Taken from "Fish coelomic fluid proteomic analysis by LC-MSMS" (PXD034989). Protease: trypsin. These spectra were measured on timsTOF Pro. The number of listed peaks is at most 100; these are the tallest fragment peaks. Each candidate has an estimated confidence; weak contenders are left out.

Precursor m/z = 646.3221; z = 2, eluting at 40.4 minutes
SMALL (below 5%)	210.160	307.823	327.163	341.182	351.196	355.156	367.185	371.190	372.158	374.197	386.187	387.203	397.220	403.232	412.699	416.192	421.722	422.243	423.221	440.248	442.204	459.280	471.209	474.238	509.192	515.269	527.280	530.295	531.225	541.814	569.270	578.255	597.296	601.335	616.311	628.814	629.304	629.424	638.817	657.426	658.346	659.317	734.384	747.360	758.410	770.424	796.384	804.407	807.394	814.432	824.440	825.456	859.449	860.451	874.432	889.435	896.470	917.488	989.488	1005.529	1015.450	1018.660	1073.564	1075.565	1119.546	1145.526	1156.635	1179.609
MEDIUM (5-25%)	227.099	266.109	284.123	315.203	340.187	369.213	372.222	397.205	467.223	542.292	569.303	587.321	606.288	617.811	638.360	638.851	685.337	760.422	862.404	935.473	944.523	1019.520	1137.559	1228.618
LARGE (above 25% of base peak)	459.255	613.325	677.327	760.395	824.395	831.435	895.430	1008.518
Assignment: GPELAFAM(ox)SGPAK
Certainty: almost certain
Chemical formula: C57H90N14O18S; Theoretical neutral mass: 1290.6278 Da; Explained intensity: 69%; Backbone bonds with an ion: 11 of 12
Fragment ions: {"b3-H2O+": 266.109, "b3+": 284.123, "y3+": 315.203, "PEL internal": 340.187, "a4+": 369.213, "y4+": 372.222, "b4+": 397.205, "LAFA internal": 403.232, "y8++": 412.699, "y5+": 459.255, "y6-CH4SO+": 542.292, "b6-H2O+": 597.296, "y6+": 606.288, "y7-CH4SO+": 613.325, "y12++": 617.811, "y7-H2O+": 659.317, "y7+": 677.327, "y8-CH4SO+": 760.395, "y8+": 824.395, "y9-CH4SO+": 831.435, "y9+": 895.430, "y10-CH4SO+": 944.523, "y10+": 1008.518, "y11-CH4SO+": 1073.564, "y11-H2O+": 1119.546, "y11+": 1137.559, "b12+": 1145.526}